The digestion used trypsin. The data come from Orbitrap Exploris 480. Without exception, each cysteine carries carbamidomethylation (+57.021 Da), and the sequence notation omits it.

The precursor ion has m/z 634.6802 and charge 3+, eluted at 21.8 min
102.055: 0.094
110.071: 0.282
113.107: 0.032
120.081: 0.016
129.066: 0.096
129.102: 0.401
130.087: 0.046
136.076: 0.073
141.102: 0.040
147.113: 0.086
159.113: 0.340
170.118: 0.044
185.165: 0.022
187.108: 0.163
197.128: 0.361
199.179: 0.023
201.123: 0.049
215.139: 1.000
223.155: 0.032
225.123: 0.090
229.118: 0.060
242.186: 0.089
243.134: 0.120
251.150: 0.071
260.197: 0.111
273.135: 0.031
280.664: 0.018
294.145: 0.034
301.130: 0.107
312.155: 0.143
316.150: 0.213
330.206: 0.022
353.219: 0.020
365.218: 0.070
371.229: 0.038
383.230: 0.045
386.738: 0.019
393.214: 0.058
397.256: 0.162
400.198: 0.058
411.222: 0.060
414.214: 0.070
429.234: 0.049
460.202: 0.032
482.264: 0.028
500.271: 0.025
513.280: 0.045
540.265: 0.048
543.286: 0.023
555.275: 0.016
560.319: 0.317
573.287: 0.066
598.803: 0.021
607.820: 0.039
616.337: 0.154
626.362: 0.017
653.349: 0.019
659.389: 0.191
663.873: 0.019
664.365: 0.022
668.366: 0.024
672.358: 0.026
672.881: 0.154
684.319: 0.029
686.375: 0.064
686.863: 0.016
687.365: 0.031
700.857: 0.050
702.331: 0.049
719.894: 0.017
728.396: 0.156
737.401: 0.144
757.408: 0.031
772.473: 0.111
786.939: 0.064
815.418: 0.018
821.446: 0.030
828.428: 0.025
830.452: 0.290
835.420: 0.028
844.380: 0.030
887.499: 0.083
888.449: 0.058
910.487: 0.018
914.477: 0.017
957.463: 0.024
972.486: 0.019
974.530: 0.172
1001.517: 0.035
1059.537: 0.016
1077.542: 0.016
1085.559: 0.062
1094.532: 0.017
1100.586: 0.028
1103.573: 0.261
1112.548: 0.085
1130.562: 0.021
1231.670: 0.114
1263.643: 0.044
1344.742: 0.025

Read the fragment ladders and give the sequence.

Precursor: m/z 634.6802; charge: 3+; neutral mass: 1901.019 Da.

y series, read from the C-terminus, starting from water plus a proton (19.018):
y1 147.113: +128.095 = K
y2 260.197: +113.084 = L/I
y3 397.256: +137.059 = H
y4 560.319: +163.063 = Y
y5 659.389: +99.070 = V
y6 772.473: +113.084 = L/I
y7 887.499: +115.026 = D
y8 974.530: +87.031 = S
y9 1103.573: +129.043 = E
y10 1231.670: +128.097 = K
y11 1344.742: +113.072 = L/I
From the final y ion to the full peptide (MH+): 557.28 = an unassigned stretch

b ladder, read from the N-terminal end, beginning with a proton (1.007):
b2 243.134: +242.127 = a mass that would fit E + L/I, or K + N
b4 429.234: +186.100 = a mass that would fit S + V
b(n) 1130.562: +701.328 = an unassigned stretch

The complement of y 1344.742 lies 129.06 from b 429.234: E

So far the sequence reads <gap 242.127><gap 186.100>ELKESDLVYHLK, with masses in place of the unread parts. L = Leu or Ile.

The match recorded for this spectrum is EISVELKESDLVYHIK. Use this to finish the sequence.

EI weighs 242.127, for the gap of 242.127.
SV weighs 186.100, for the gap of 186.100.
Total: 1901.015 Da calculated, 1901.019 Da from the precursor.

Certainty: 0.99
Annotation: 102.06 a1; 110.07 H immonium; 129.10 y1-18; 130.09 y1-17; 136.08 Y immonium; 147.11 y1; 159.11 int. SV-28; 187.11 int. SV; 201.12 int. IS; 215.14 a2; 223.16 int. HI-28; 225.12 b2-18; 229.12 int. VE; 242.19 y2-18; 243.13 b2; 251.15 int. HI; 260.20 y2; 273.14 int. YH-28; 280.66 y4^2; 301.13 int. YH; 312.16 b3-18; 316.15 int. SVE; 353.22 int. ELK-18; 371.23 int. ELK; 386.74 y6^2; 397.26 y3; 400.20 int. VYH; 411.22 b4-18; 414.21 int. YHI; 429.23 b4; 460.20 int. KESD; 500.27 int. ELKE; 513.28 int. LVYH; 540.27 b5-18; 560.32 y4; 607.82 y10-17^2; 616.34 y10^2; 653.35 b6-18; 659.39 y5; 663.87 y11-18^2; 664.37 y11-17^2; 672.88 y11^2; 728.40 y12-18^2; 737.40 y12^2; 772.47 y6; 786.94 y13^2; 821.45 y14-18^2; 830.45 y14^2; 887.50 y7; 910.49 b8-18; 974.53 y8; 1085.56 y9-18; 1103.57 y9; 1112.55 b10-18; 1130.56 b10; 1231.67 y10; 1344.74 y11